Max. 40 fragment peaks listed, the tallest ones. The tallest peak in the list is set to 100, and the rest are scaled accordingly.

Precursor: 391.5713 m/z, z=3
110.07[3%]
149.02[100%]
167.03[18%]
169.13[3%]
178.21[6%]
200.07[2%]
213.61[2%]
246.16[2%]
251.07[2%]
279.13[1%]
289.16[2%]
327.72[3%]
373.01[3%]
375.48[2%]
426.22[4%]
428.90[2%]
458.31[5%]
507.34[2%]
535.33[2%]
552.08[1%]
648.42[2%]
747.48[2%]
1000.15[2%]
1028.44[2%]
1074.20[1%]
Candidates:
* PRPALIVHGGR (0.85)
Bonds covered: 4 of 10
Protein's organism: Mycolicibacterium smegmatis
Neutral mass: 1171.692 Da
Specificity: one end was not made by the enzyme
Order not shown by the fragments: P1-L5, G9-R11
Peak assignments:
mz,ion
110.07,immonium H
213.61,y4++
289.16,y3
426.22,y4
507.34,a5
535.33,b5
648.42,b6
747.48,b7

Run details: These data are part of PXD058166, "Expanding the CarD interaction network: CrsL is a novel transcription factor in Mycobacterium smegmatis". The origin of the sample is Mycolicibacterium smegmatis. Experimental condition: material: cells; genotype: wild type (untagged); time: stationary phase (24 h); medium: Middlebrook 7H9 with 0.2% glycerol and 0.05% Tween 80; extract: anti-FLAG immunoprecipitation eluate. The protease used was trypsin. How were the spectra acquired? On Orbitrap Fusion Lumos, using HCD.